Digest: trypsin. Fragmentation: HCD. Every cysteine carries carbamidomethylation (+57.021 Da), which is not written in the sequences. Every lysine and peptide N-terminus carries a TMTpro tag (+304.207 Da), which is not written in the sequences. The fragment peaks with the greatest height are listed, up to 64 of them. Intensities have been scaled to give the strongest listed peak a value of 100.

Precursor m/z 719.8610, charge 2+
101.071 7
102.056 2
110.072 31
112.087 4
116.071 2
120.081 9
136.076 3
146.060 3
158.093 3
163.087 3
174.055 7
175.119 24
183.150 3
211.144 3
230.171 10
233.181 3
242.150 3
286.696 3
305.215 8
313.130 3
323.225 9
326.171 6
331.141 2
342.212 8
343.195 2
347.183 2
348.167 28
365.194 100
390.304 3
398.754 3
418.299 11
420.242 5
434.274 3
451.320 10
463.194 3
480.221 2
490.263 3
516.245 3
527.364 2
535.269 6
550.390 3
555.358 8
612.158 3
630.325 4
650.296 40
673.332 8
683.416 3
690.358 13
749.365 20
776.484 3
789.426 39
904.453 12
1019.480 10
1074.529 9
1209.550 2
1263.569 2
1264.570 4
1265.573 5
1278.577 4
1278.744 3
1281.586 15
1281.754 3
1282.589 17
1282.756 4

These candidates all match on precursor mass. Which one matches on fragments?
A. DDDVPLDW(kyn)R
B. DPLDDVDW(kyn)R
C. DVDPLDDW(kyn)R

The answer is DDDVPLDW(kyn)R, option A.

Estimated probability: 90%
Assignments: 112.087 is imm(R-NH3); 158.093 is y1-NH3; 175.119 is y1; 183.150 is int(PL-CO); 211.144 is int(PL); 305.215 is intact tag; 326.171 is int(PLD); 347.183 is y2-H2O; 348.167 is y2-NH3; 365.194 is y2; 420.242 is b1; 463.194 is y3-NH3; 480.221 is y3; 516.245 is int(PLDW(kyn)); 535.269 is b2; 650.296 is b3; 673.332 is y5-NH3; 690.358 is y5; 749.365 is b4; 789.426 is y6; 904.453 is y7; 1019.480 is y8; 1074.529 is b7